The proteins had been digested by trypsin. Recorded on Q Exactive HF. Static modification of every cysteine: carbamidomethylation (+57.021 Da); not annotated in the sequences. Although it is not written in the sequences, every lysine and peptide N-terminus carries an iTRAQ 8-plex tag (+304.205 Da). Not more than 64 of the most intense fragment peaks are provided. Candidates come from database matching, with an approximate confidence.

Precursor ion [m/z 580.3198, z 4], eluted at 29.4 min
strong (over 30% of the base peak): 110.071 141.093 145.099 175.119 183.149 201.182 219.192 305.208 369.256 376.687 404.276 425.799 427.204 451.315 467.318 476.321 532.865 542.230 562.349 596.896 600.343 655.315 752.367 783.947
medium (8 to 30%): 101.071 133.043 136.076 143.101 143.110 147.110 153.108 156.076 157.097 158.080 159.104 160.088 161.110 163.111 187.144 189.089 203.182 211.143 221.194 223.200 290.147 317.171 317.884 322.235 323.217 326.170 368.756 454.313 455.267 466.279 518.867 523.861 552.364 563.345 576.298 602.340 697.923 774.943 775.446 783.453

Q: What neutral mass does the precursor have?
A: 2317.250 Da = 4 × (m/z − 1.00728).

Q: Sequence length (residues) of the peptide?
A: 15 residues.

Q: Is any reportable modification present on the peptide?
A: No, none to report.

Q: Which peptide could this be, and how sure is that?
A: KITIQSDGDPIDHDR
Confidence: firm
Next best: none

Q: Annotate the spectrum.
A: y6(2+) (376.687), b1(2+) (369.256), y4 (542.230), y3 (427.204), y6 (752.367), y1 (175.119), b3(2+) (476.321), b2(2+) (425.799), b3-H2O(2+) (467.318), b9(2+) (783.947), int PI-CO (183.149), immonium H (110.071), b4(2+) (532.865), b5(2+) (596.896), y5 (655.315), b7(2+) (697.923), int PI (211.143), b9-H2O(2+) M+1 (775.446), immonium Q (101.071), b4-H2O(2+) (523.861), y2 (290.147), b9-H2O(2+) (774.943), int DPI (326.170)

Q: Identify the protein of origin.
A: Putative 4.1 G protein (C7M84_020621, A0A3R7QAA8), residues 887 to 901.

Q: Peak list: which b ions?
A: b1, b2, b3, b4, b5, b7 and b9.

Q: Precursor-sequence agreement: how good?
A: Taking 580.3195 as the calculated m/z, the error equals +0.6 ppm.

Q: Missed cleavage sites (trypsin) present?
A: Total missed: 1 (after K1).